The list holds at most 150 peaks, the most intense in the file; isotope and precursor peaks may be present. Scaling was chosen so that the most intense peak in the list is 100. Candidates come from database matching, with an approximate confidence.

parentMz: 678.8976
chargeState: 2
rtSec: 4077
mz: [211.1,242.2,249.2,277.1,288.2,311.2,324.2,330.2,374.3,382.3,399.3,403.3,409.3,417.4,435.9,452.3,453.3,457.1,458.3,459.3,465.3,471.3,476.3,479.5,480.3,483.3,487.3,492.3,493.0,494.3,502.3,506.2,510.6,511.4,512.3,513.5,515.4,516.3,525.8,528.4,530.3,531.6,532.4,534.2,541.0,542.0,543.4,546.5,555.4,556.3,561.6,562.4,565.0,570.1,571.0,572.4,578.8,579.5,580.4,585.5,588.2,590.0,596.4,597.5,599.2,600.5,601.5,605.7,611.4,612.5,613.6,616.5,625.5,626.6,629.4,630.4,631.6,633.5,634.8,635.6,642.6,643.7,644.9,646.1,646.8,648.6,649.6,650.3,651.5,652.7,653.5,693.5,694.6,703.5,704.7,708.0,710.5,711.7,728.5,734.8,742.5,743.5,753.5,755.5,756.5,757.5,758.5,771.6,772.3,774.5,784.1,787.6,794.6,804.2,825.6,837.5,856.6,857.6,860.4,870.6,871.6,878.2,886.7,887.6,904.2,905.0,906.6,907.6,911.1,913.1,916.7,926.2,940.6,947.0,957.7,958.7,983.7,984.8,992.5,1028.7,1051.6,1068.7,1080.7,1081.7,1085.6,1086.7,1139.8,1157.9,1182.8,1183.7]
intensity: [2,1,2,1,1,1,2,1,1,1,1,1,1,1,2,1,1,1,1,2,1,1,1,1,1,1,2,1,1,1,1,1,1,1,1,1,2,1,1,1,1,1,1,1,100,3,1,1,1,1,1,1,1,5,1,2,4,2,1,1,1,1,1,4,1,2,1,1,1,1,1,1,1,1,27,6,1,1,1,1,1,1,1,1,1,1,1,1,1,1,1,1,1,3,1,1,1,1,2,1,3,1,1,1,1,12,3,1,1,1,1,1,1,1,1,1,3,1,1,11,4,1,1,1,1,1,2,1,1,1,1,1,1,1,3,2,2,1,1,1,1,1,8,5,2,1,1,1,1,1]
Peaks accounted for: 249.2 a2, 435.9 y7^2, 541.0 y9^2, 597.5 y10^2, 600.5 b5, 601.5 b5 iso1, 629.4 y5, 630.4 y5 iso1, 757.5 y6, 758.5 y6 iso1, 870.6 y7, 871.6 y7 iso1, 1080.7 y9, 1081.7 y9 iso1
Peptide call: YLPIIKPELDR (confidence 0.99)
Monoisotopic mass: 1355.7813 Da
Protein match: Uncharacterized protein (mhp535, Q600C1)
Residues: 233-243
Species: Mesomycoplasma hyopneumoniae

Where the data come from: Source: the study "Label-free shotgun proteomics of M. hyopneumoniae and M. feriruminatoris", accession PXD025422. The study covers Mesomycoplasma hyopneumoniae 232 and Mycoplasma feriruminatoris. The sample: strain: 232; material: cells; medium: Hayflick medium without glucose with 0.5% sodium pyruvate; time: 48 h growth. The protein sample was treated with trypsin for digestion. Recorded with CID fragmentation (instrument: LTQ Orbitrap Velos). MS2 resolution: low (0.5 m/z tolerance).